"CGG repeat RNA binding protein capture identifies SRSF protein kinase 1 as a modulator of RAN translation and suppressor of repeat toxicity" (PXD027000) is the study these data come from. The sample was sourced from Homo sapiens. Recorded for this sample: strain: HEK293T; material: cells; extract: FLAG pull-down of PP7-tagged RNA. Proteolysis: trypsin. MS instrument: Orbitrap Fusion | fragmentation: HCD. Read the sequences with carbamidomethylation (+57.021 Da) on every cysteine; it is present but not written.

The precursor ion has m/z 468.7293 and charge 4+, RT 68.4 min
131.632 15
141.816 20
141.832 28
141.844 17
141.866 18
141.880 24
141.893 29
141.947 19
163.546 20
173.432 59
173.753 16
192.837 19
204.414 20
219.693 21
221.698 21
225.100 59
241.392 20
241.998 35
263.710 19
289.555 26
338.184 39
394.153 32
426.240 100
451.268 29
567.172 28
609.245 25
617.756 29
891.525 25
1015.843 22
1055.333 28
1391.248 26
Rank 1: SHLLNCCPHDVLSGTR(+6), high
Formula: C70[13C]6H124N26O25S2
Calculated monoisotopic mass: 1870.8874 Da
Precursor error: +0.4 ppm
Intensity explained: 32%
Bonds covered: 5 of 15
Protein: Putative RNA-binding protein Luc7-like 2 (LUC7L2, Q9Y383)
Position in protein: 38-53
Organism: Homo sapiens
Fragment matches: 225.10 [b2]; 338.18 [b3]; 426.24 [y4]; 451.27 [b4]; 609.25 [b10-NH3++]; 617.76 [b10++]